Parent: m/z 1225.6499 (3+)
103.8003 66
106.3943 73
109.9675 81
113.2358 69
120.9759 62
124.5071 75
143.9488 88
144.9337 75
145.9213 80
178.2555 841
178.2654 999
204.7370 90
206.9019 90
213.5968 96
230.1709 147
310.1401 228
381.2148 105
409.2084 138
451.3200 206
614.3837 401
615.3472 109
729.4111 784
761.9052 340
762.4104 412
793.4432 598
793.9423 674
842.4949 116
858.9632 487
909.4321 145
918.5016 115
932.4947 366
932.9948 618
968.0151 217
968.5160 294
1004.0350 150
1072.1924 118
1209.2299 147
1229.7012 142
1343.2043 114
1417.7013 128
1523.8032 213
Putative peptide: [+304.2071]-FSK[+304.2071]EEIDQMFAAFPPDVTGNLDYK[+304.2071]
Confidence: very likely
PTMs: a TMTpro tag on the N-terminus, a TMTpro tag on K3 and a TMTpro tag on K24
Formula: C150[13C]21H259N31[15N]6O49S
Mass error: +3.2 ppm
Share of listed intensity explained: 58%
Cleavages seen: 10 of 23
Protein: Myosin regulatory light chain 2, ventricular/cardiac muscle isoform (Myl2, P51667)
Position in protein: 130-153
Organism: Mus musculus
Precursor neutral mass: 3673.928 Da
Order taken from the database: F1-E5, I6-Q8, A12-F13, P14-N20
Fragment assignments:
- 310.1401: int. PPD
- 409.2084: int. PPDV
- 451.3200: y1
- 614.3837: y2
- 729.4111: y3
- 761.9052: y11²⁺
- 762.4104: y11²⁺ iso1
- 793.4432: b8²⁺
- 793.9423: b8²⁺ iso1
- 842.4949: y4
- 858.9632: b9²⁺
- 932.4947: b10²⁺
- 932.9948: b10²⁺ iso1
- 968.0151: b11²⁺
- 968.5160: b11²⁺ iso1
- 1229.7012: b5

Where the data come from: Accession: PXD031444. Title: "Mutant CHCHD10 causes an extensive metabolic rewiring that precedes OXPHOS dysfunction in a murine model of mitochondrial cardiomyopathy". The sample under study is from Mus musculus. The sample: material: heart. The protease here was trypsin. MS/MS on Orbitrap Fusion Lumos, fragmentation by HCD.